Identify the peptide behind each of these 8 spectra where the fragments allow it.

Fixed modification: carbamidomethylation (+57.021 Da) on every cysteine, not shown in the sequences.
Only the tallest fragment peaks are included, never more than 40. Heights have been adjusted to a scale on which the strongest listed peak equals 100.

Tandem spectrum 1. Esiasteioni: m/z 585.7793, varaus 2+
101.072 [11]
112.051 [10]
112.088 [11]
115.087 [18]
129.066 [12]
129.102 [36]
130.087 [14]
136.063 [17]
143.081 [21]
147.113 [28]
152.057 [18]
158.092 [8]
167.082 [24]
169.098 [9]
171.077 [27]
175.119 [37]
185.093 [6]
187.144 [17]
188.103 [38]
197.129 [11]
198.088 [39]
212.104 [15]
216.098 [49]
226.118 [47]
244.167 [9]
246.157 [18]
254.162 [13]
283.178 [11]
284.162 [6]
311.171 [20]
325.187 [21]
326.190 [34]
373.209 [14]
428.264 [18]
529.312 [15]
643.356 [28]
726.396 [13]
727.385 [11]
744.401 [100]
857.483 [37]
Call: NTITNTLS[Phospho]AR
Certainty: likely
Could also be: NTITNT[Phospho]LSAR [long shot]
The peaks do not settle the modification site.
Fragment annotation (first sequence): [(112.088, "immonium R-NH3"), (158.092, "y1-NH3"), (175.119, "y1"), (188.103, "a2"), (198.088, "b2-H2O"), (216.098, "b2"), (246.157, "y2"), (311.171, "b3-H2O"), (428.264, "y4-H3PO4"), (529.312, "y5-H3PO4"), (643.356, "y6-H3PO4"), (744.401, "y7-H3PO4"), (857.483, "y8-H3PO4")]

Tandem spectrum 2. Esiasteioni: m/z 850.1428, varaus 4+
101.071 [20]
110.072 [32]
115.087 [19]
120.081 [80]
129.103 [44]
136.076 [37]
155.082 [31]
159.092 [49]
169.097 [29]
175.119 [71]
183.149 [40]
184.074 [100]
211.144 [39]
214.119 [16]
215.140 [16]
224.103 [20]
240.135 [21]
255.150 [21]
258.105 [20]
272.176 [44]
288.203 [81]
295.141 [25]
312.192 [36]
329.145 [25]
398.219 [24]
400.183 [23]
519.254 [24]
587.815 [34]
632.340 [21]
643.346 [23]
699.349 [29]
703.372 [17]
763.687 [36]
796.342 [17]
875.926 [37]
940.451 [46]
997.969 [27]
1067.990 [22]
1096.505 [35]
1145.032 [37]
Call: no reliable match

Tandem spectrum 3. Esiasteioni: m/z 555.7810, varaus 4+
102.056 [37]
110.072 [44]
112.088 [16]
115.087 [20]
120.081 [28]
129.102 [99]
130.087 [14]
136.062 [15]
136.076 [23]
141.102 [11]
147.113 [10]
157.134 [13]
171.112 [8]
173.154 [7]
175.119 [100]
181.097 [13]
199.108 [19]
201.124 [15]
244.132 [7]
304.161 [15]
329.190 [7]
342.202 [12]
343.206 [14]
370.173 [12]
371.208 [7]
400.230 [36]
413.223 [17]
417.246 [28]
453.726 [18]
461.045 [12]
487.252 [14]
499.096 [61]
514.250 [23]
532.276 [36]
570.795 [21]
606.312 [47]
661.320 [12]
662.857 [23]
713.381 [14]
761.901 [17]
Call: KDDKIPTIAISDREAS[Phospho]PAGR
Certainty: very likely
Fragment annotation: [(102.056, "immonium E"), (112.088, "immonium R-NH3"), (175.119, "y1"), (244.132, "b2"), (400.230, "y4"), (413.223, "y8-H3PO4(2+)"), (487.252, "b4"), (514.250, "y10-H3PO4(2+)"), (570.795, "y11-H3PO4(2+)"), (606.312, "y12-H3PO4(2+)"), (662.857, "y13-H3PO4(2+)"), (713.381, "y14-H3PO4(2+)"), (761.901, "y15-H3PO4(2+)")]

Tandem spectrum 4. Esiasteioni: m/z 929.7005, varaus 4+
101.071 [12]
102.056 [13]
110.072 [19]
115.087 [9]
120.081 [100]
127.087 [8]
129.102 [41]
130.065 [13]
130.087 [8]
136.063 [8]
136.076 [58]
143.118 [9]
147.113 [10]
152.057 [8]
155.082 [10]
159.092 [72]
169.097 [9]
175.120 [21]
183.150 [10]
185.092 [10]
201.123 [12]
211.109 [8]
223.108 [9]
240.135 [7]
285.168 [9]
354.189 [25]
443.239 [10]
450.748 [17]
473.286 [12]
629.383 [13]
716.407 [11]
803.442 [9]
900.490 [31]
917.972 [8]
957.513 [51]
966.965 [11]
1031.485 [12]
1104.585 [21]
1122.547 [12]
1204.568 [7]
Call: not identified

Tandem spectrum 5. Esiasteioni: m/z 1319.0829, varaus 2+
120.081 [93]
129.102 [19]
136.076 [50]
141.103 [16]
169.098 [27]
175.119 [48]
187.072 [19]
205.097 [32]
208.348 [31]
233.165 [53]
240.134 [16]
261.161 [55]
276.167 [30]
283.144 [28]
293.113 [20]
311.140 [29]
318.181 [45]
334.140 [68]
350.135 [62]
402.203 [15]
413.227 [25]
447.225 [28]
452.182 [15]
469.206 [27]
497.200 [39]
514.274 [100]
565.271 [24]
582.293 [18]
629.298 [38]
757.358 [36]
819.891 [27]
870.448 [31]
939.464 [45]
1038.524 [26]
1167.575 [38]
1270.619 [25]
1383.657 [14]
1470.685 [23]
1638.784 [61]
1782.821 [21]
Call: IFGEYFGSPASTDEVS[Phospho]LQDTHTR
Certainty: near certain
Fragment annotation: [(120.081, "immonium F"), (136.076, "immonium Y"), (141.103, "int. PA-CO"), (169.098, "int. PA"), (175.119, "y1"), (187.072, "int. GE"), (205.097, "int. FG"), (233.165, "a2"), (261.161, "b2"), (276.167, "y2"), (283.144, "int. YF-CO"), (293.113, "int. EY"), (311.140, "int. YF"), (318.181, "b3"), (334.140, "int. FGE"), (350.135, "int. GEY"), (413.227, "y3"), (447.225, "b4"), (497.200, "int. FGEY"), (514.274, "y4"), (629.298, "y5"), (757.358, "b6"), (819.891, "y15-H3PO4(2+)"), (870.448, "y7"), (939.464, "y8-H3PO4"), (1167.575, "y10-H3PO4"), (1383.657, "y12-H3PO4"), (1470.685, "y13-H3PO4"), (1638.784, "y15-H3PO4"), (1782.821, "b17-H3PO4")]

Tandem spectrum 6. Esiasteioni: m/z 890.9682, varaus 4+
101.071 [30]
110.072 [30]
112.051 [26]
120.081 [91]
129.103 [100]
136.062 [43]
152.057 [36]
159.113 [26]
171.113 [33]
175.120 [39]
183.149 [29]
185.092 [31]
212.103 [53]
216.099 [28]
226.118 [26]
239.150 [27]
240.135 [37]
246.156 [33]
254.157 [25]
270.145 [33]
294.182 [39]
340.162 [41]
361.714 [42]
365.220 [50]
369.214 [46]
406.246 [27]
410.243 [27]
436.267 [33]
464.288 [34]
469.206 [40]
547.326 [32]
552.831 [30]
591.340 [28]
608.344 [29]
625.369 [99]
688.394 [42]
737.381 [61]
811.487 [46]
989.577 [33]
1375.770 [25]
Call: no peptide assigned

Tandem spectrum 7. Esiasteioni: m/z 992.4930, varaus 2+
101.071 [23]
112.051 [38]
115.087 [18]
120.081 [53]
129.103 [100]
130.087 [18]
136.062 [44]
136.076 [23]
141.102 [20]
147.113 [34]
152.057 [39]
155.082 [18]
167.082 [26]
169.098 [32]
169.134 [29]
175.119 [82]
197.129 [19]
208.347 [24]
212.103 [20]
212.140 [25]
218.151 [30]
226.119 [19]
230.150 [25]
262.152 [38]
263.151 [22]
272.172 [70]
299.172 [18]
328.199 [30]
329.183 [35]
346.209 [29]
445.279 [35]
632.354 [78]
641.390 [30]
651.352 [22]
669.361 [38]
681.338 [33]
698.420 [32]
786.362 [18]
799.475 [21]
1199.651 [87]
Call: KTSTSS[Phospho]LPATMTGPVVQAK
Certainty: toss-up
Could also be: KTS[Phospho]TSSLPATMTGPVVQAK [long shot]; KTSTS[Phospho]SLPATMTGPVVQAK [long shot]; KTST[Phospho]SSLPATMTGPVVQAK [long shot]
The peaks do not settle the modification site.
Fragment annotation (first sequence): [(101.071, "immonium Q"), (129.103, "y1-H2O"), (130.087, "y1-NH3"), (147.113, "y1"), (212.140, "b2-H2O"), (218.151, "y2"), (230.150, "b2"), (299.172, "b3-H2O"), (328.199, "y3-H2O"), (329.183, "y3-NH3"), (346.209, "y3"), (445.279, "y4"), (641.390, "y6"), (698.420, "y7"), (799.475, "y8"), (1199.651, "y12")]

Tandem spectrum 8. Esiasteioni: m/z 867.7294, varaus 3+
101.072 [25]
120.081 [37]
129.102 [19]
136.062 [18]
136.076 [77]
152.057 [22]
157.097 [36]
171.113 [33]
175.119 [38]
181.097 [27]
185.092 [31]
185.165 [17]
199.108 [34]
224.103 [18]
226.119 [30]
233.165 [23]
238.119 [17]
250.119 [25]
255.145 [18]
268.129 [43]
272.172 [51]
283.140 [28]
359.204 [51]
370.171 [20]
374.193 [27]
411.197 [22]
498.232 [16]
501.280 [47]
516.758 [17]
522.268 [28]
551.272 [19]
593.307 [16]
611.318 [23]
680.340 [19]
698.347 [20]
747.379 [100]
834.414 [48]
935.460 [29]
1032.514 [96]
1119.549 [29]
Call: unassigned

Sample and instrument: Organism: Neurospora crassa. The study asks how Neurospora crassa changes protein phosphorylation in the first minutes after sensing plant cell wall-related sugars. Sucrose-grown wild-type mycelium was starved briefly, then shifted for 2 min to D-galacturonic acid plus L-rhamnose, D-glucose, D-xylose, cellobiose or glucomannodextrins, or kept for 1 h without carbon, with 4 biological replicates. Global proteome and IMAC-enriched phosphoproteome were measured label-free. The spectra were recorded on Q Exactive.